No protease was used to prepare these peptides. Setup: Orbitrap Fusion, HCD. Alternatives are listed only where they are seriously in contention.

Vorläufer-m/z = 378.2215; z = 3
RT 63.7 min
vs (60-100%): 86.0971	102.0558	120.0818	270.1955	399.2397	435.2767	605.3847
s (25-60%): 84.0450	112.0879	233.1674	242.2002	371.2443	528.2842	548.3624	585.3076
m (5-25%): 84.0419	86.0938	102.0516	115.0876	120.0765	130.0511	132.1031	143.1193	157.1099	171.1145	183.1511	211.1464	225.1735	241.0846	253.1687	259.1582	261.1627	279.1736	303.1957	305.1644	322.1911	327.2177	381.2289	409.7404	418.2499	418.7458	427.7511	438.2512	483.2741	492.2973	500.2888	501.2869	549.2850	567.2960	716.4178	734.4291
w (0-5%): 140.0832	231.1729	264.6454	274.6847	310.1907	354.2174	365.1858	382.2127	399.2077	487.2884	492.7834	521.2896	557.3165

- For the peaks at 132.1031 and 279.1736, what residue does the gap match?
  The step is 147.0705; phenylalanine (F) has residue mass 147.0684 and matches it.

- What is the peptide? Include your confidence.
  RLEEGIRFL
Certainty: 99%
Other possibilities: none in contention

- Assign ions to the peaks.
  84.0450: immonium E-H2O, 86.0971: immonium L/I, 102.0558: immonium E, 112.0879: immonium R-NH3, 120.0818: immonium F, 132.1031: y1, 143.1193: internal GI-CO, 171.1145: internal GI, 242.2002: a2, 253.1687: b2-NH3, 261.1627: y2-H2O, 264.6454: b4(2+), 270.1955: b2, 274.6847: y4(2+), 279.1736: y2, 303.1957: y5(2+), 327.2177: internal GIR, 371.2443: a3, 381.2289: b3-H2O, 382.2127: b3-NH3, 399.2397: b3, 418.2499: y3-NH3, 418.7458: b7-H2O(2+), 427.7511: b7(2+), 435.2767: y3, 500.2888: a4, 501.2869: b8(2+), 528.2842: b4, 548.3624: y4, 567.2960: b5-H2O, 585.3076: b5, 605.3847: y5, 716.4178: y6-H2O, 734.4291: y6

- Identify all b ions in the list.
  b2, b3, b4, b5, b7 and b8.